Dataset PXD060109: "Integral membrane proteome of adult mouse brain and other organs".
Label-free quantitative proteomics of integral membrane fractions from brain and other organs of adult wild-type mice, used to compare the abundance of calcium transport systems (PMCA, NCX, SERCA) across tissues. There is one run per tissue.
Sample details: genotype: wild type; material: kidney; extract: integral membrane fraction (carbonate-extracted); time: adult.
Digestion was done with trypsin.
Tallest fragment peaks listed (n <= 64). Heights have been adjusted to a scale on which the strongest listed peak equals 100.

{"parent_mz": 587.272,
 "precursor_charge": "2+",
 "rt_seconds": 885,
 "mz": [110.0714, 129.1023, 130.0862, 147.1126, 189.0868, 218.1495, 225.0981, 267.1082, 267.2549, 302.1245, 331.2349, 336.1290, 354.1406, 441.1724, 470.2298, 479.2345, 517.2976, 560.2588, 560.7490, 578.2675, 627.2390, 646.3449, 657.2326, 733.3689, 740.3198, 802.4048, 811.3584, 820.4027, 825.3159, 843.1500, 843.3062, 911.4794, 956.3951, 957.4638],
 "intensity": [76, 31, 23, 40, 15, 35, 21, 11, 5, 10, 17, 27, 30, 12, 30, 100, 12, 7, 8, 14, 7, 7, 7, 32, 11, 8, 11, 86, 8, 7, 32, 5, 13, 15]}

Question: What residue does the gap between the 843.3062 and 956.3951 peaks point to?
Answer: Gap of 113.0889 observed, consistent with residue mass 113.0841 for leucine or isoleucine (L/I).

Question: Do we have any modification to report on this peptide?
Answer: Nope.

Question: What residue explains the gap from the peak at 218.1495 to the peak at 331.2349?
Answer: The gap amounts to 113.0854; the matching residue is leucine or isoleucine (L/I) at residue mass 113.0841.

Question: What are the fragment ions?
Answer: 110.0714 [Imm-H], 129.1023 [y1-H2O], 130.0862 [y1-NH3], 147.1126 [y1], 189.0868 [a2], 218.1495 [y2], 225.0981 [HS internal], 267.1082 [EH internal], 331.2349 [y3], 336.1290 [b3-H2O], 354.1406 [b3], 441.1724 [b4], 470.2298 [y9-H2O^2], 479.2345 [y9^2], 517.2976 [y5], 578.2675 [precursor-H2O^2], 646.3449 [y6], 733.3689 [y7], 820.4027 [y8], 843.3062 [b8], 956.3951 [b9], 957.4638 [y9]

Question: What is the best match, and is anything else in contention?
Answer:
* SEHSSEGELAK (prob. 0.99)